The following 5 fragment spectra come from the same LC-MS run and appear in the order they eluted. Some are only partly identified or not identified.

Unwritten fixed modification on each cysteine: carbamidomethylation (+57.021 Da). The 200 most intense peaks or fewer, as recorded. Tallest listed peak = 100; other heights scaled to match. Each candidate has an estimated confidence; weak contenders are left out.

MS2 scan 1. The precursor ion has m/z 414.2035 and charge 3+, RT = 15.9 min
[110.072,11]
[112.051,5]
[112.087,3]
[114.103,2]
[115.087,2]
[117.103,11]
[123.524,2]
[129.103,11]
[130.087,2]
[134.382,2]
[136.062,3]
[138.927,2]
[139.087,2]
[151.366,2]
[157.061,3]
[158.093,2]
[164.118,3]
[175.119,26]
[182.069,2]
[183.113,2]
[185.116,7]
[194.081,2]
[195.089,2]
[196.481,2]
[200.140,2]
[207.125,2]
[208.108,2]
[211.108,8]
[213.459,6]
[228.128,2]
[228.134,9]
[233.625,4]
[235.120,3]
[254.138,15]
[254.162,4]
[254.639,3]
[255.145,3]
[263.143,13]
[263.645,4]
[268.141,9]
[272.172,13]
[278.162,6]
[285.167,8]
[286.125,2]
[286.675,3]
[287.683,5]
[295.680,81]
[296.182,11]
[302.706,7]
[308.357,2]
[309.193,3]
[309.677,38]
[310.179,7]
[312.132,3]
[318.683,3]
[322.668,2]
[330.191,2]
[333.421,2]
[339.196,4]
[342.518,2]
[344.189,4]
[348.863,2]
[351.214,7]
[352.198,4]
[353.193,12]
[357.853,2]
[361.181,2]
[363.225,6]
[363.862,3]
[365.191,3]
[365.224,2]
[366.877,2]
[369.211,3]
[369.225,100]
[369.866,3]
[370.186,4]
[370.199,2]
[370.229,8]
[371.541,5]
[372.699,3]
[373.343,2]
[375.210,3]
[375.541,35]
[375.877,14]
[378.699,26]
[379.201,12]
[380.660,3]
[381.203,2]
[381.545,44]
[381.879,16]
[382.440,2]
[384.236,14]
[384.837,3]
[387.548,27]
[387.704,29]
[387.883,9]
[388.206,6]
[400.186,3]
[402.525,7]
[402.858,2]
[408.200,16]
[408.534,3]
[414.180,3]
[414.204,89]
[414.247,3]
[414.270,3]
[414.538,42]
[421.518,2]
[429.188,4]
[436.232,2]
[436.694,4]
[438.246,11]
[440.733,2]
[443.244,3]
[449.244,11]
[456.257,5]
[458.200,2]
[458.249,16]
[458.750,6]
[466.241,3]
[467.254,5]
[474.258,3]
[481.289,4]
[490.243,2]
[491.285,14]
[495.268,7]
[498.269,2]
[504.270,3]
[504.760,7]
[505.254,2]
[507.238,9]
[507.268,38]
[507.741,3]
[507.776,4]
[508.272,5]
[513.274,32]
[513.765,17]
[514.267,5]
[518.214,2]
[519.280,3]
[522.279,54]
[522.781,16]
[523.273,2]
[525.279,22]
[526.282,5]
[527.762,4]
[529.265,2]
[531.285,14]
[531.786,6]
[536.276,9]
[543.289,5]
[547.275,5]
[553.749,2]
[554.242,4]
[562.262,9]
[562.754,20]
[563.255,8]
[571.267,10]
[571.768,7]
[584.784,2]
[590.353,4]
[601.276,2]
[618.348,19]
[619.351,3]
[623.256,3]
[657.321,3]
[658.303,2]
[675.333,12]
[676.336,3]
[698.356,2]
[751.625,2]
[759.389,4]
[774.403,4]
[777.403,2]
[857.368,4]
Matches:
- VQRPHSS(ph)PPR, 50%
- VQRPHS(ph)SPPR, 45%
Protein match: T-complex protein 11-like protein 1 (TCP11L1, Q9NUJ3)
Annotated peaks under the best match: 175.12: y1, 272.17: y2, 369.23: y3, 185.12: y3^2, 623.26: y5, 312.13: y5^2, 380.66: y6^2, 857.37: y7, 429.19: y7^2, 507.24: y8^2, 571.27: y9^2, 228.13: b2, 384.24: b3, 481.29: b4, 618.35: b5, 309.68: b5^2, 353.19: b6^2, 436.69: b7^2, 158.09: y1-17, 254.16: y2-18, 255.15: y2-17, 351.21: y3-18, 352.20: y3-17, 438.25: y4-98, 518.21: y4-18, 525.28: y5-98, 263.14: y5-98^2, 759.39: y7-98, 458.25: y8-98^2, 522.28: y9-98^2, 562.26: y9-18^2, 562.75: y9-17^2, 211.11: b2-17, 344.19: b6-18^2, 774.40: b7-98, 387.70: b7-98^2, 436.23: b8-98^2, 200.14: a2, 590.35: a5, 381.55: prec-98^3, 408.20: prec-18^3, 414.20: prec^3, 207.13: int(PH-28), 235.12: int(PH), 285.17: int(QR), 519.28: int(QRPH), 110.07: H immonium, 112.09: R-17 immonium, 263.65: y5-98^2 M+1, 310.18: b5^2 M+1, 381.88: prec-98^3 M+1, 388.21: b7-98^2 M+1, 408.53: prec-18^3 M+1, 414.54: prec^3 M+1, 458.75: y8-98^2 M+1, 507.74: y8^2 M+1, 522.78: y9-98^2 M+1, 526.28: y5-98 M+1, 563.26: y9-17^2 M+1, 571.77: y9^2 M+1, 619.35: b5 M+1

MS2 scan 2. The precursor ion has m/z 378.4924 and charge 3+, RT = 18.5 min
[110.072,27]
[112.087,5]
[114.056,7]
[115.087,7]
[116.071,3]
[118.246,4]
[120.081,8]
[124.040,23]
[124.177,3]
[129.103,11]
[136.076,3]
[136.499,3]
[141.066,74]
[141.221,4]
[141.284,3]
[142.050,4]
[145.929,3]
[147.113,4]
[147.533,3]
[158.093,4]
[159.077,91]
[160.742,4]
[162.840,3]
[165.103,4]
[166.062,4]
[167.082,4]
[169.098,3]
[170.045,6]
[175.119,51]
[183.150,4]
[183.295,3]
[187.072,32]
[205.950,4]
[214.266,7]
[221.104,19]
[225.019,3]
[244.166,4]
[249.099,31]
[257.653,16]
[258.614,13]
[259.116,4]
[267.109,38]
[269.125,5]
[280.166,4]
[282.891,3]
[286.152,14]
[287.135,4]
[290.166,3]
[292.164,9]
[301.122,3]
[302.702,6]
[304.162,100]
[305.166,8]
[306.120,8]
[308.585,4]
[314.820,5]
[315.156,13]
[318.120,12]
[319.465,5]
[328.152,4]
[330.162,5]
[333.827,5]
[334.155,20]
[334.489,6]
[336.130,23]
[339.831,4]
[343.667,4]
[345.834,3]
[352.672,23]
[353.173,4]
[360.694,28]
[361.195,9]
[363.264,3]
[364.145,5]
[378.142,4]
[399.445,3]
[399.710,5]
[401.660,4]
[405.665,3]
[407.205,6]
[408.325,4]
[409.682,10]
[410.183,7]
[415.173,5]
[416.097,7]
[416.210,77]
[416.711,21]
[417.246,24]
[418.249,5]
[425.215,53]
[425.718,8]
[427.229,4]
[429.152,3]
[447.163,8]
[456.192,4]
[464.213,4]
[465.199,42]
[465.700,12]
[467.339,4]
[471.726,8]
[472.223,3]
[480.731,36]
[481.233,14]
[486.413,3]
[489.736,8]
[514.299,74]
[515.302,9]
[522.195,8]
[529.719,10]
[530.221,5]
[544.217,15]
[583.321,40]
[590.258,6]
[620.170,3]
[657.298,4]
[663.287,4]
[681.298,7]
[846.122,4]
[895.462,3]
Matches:
- GEEHS(ph)PLER, 99%
Bonds covered: 7 of 8; Protein match: Voltage-dependent L-type calcium channel subunit beta-3 (CACNB3, P54284)
Annotated peaks: 175.12: y1, 304.16: y2, 417.25: y3, 514.30: y4, 257.65: y4^2, 681.30: y5, 409.68: y6^2, 187.07: b2, 620.17: b5, 158.09: y1-17, 286.15: y2-18, 287.14: y2-17, 583.32: y5-98, 663.29: y5-18, 292.16: y5-98^2, 360.69: y6-98^2, 425.22: y7-98^2, 465.20: y7-18^2, 489.74: y8-98^2, 529.72: y8-18^2, 522.20: b5-98, 159.08: a2, 345.83: prec-98^3, 249.10: int(EH-18), 267.11: int(EH), 378.14: int(S(ph)PL), 110.07: H immonium, 112.09: R-17 immonium, 305.17: y2 M+1, 361.20: y6-98^2 M+1, 410.18: y6^2 M+1, 418.25: y3 M+1, 425.72: y7-98^2 M+1, 465.70: y7-18^2 M+1, 515.30: y4 M+1, 530.22: y8-18^2 M+1

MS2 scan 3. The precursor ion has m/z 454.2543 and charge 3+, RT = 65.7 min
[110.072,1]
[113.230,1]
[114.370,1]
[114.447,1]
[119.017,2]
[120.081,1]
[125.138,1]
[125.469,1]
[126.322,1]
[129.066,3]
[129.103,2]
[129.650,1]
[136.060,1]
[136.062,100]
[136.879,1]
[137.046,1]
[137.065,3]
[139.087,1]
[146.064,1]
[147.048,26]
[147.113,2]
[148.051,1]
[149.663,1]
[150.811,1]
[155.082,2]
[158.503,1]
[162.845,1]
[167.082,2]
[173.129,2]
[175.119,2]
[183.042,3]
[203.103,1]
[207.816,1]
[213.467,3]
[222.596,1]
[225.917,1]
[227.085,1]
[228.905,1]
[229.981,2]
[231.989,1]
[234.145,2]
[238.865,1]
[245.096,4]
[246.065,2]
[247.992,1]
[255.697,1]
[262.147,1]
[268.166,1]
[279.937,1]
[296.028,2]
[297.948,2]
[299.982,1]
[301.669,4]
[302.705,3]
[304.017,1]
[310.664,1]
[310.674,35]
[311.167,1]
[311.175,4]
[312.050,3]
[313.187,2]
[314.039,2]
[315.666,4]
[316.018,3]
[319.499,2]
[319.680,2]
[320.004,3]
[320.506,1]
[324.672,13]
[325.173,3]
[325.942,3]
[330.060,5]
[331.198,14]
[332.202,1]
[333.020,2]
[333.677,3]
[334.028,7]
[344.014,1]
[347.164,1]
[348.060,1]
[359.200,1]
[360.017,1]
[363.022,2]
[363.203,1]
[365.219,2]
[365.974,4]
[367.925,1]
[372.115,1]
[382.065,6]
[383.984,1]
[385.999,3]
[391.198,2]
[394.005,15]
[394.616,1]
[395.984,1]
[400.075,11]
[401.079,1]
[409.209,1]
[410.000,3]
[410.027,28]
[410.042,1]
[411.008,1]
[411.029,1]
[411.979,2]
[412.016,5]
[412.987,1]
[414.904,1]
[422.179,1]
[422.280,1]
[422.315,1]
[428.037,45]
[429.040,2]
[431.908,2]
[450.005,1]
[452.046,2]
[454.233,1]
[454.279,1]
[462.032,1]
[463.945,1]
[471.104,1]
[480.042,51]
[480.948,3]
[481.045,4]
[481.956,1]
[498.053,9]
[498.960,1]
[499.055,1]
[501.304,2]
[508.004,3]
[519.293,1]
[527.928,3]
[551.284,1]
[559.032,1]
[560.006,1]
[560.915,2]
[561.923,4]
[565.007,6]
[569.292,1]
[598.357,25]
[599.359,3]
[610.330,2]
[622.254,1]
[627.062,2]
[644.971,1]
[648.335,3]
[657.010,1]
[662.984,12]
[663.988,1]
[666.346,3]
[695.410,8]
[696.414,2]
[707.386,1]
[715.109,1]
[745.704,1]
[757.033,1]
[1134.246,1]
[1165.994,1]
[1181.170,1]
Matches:
- QVYKEDLPQLK, 90%
Bonds covered: 5 of 10
Annotated peaks: 147.11: y1, 391.20: b3, 519.29: b4, 648.34: b5, 324.67: b5^2, 551.28: b9^2, 129.10: y1-18, 695.41: y6-18, 315.67: b5-18^2, 363.20: a3, 325.17: b5^2 M+1, 696.41: y6-18 M+1

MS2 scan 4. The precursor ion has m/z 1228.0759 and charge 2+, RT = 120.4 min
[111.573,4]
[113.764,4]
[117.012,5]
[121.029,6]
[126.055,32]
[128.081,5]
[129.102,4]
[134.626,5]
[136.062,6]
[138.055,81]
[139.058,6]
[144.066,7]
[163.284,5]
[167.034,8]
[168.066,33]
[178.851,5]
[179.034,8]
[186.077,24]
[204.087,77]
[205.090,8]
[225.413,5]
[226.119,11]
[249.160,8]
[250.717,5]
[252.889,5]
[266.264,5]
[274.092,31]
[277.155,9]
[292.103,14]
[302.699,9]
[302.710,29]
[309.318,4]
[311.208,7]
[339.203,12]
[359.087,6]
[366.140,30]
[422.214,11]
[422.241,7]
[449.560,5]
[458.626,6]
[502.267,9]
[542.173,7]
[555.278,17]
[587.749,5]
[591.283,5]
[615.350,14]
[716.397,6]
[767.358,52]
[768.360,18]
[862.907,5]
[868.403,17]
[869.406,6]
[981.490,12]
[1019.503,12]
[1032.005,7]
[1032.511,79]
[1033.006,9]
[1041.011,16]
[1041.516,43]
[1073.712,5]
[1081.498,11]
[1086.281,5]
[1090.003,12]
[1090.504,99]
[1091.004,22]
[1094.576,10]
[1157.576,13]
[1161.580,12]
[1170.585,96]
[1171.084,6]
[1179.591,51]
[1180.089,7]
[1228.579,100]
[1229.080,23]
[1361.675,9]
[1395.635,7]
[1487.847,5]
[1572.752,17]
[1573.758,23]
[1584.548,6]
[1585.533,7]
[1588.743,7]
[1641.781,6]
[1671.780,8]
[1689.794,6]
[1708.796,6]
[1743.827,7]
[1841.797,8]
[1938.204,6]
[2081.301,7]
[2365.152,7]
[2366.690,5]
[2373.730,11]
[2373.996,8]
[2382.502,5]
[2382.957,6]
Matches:
- YLPGAITS(ph)PDEHILTPDSSFSK, 90%
Bonds covered: 10 of 21; Protein match: Microtubule-associated protein 1A (MAP1A, P78559)
Annotated peaks: 555.28: y5, 767.36: y7, 868.40: y8, 981.49: y9, 1094.58: y10, 1572.75: y14, 1090.00: y20^2, 277.16: b2, 502.27: b5, 615.35: b6, 716.40: b7, 129.10: y1-18, 1641.78: y15-98, 1041.01: y20-98^2, 1081.50: y20-17^2, 249.16: a2, 768.36: y7 M+1, 869.41: y8 M+1, 1573.76: y14 M+1

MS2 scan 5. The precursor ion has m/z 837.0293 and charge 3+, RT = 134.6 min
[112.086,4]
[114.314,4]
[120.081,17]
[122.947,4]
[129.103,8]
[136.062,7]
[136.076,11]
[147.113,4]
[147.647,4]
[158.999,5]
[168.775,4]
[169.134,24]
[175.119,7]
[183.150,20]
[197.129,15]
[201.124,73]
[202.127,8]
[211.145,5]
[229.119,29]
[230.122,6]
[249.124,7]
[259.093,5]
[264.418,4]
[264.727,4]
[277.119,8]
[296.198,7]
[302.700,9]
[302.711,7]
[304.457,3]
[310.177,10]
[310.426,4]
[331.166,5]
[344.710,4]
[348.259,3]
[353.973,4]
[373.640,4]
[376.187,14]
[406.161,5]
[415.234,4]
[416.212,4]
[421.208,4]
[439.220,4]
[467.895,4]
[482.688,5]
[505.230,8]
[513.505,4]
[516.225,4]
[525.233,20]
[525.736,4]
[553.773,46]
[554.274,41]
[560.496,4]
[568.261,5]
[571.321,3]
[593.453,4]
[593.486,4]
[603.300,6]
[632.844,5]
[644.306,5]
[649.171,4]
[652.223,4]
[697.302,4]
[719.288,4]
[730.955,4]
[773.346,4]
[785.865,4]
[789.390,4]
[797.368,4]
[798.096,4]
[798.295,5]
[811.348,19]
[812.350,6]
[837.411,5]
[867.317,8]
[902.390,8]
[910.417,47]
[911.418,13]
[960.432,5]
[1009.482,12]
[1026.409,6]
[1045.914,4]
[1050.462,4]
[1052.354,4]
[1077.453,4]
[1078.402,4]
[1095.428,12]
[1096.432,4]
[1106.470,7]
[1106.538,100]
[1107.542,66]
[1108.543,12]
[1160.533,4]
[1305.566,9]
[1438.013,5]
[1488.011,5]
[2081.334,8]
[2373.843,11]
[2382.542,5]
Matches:
- DIFEEDNYS(ph)PIPVVNEEEYK, 99%
Bonds covered: 13 of 19; Protein match: Exocyst complex component 6 (EXOC6, Q8TAG9)
Annotated peaks: 147.11: y1, 310.18: y2, 439.22: y3, 568.26: y4, 697.30: y5, 811.35: y6, 910.42: y7, 1009.48: y8, 1106.54: y9, 553.77: y9^2, 229.12: b2, 376.19: b3, 505.23: b4, 1026.41: b8, 129.10: y1-18, 421.21: y3-18, 1095.43: b9-98, 1305.57: b11-98, 201.12: a2, 169.13: int(PV-28), 183.15: int(PI-28), 197.13: int(PV), 211.15: int(PI), 249.12: int(FE-28), 259.09: int(EE), 277.12: int(FE), 296.20: int(PVV), 406.16: int(FEE), 120.08: F immonium, 136.08: Y immonium, 202.13: a2 M+1, 230.12: b2 M+1, 554.27: y9^2 M+1, 812.35: y6 M+1, 911.42: y7 M+1, 1096.43: b9-98 M+1, 1107.54: y9 M+1, 1108.54: y9 M+2

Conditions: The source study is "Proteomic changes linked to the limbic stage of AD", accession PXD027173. The sample analysed here came from Homo sapiens. Sample details: material: brain tissue, hippocampal formation; clinical group: Alzheimer's disease (Braak stage III-IV); extract: Fe(III)-IMAC phosphopeptide enrichment. Proteins were proteolysed with trypsin. Recorded with HCD fragmentation (instrument: Q Exactive HF).